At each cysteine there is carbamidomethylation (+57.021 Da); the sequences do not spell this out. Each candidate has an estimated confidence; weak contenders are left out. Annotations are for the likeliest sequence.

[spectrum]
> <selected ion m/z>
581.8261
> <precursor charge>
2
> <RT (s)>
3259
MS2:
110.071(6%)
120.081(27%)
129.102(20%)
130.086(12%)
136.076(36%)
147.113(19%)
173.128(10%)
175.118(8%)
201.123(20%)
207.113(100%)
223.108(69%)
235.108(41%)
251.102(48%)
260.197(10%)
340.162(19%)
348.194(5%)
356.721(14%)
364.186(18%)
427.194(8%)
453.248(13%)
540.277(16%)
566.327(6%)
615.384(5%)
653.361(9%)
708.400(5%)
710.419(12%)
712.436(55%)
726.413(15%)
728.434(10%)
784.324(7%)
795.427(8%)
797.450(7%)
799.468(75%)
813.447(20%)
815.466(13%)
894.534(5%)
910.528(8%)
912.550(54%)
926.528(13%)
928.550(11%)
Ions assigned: nothing assigned
Top hit: unassigned
Precursor neutral mass: 1161.638 Da

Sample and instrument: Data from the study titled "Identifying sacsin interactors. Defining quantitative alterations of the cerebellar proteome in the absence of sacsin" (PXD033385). The study covers Homo sapiens and Mus musculus. Sample conditions: strain: C57BL/6; material: cerebellum; genotype: wild type; extract: whole tissue lysate (8 M urea); method: Orbitrap Exploris 480. Proteolysis was carried out with trypsin. These are HCD spectra.